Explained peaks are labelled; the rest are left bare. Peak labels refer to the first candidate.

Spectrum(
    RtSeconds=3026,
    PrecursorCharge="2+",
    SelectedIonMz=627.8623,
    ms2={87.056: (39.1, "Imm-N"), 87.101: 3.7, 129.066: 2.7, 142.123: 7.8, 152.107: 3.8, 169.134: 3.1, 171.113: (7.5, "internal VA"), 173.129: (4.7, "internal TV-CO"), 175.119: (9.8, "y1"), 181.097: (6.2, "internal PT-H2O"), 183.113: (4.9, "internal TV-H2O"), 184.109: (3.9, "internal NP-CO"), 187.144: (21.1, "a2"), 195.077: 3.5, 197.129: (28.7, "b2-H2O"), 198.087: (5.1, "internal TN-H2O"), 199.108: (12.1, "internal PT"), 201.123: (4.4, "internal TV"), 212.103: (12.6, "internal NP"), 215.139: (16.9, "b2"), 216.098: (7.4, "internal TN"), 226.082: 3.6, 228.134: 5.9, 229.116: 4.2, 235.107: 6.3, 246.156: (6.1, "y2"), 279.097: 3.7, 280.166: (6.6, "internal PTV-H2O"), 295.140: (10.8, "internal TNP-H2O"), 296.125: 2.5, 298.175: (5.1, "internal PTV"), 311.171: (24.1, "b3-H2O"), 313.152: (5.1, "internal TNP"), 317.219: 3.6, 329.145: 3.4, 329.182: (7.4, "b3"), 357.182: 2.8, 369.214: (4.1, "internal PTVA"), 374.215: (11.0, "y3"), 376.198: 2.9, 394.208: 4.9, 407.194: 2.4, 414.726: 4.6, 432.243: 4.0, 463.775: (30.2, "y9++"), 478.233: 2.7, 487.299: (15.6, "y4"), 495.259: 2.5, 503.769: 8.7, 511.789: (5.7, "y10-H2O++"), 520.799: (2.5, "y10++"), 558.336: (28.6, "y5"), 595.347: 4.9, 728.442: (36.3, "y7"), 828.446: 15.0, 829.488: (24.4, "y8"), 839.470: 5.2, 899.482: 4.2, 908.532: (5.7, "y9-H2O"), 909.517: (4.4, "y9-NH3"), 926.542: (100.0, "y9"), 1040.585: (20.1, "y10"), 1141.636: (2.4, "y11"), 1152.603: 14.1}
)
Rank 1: LTNPTVAALQAR
ID confidence: confident
Calculated monoisotopic mass: 1253.7092 Da
Mass error: +0.7 ppm
Cleavages seen: 10 of 11
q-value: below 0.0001
From protein: O-acetylhomoserine sulfhydrolase (Pden_1933, A1B3D2)
Taxon: Paracoccus denitrificans
Observed mass: 1253.710 Da

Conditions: Taxon: Paracoccus denitrificans PD1222. Conditions of this sample: strain: PD1222; material: cells; time: mid-exponential phase; extract: SDS lysate, tryptic peptides (SP3). The digestion used trypsin. Spectrometer: Q Exactive.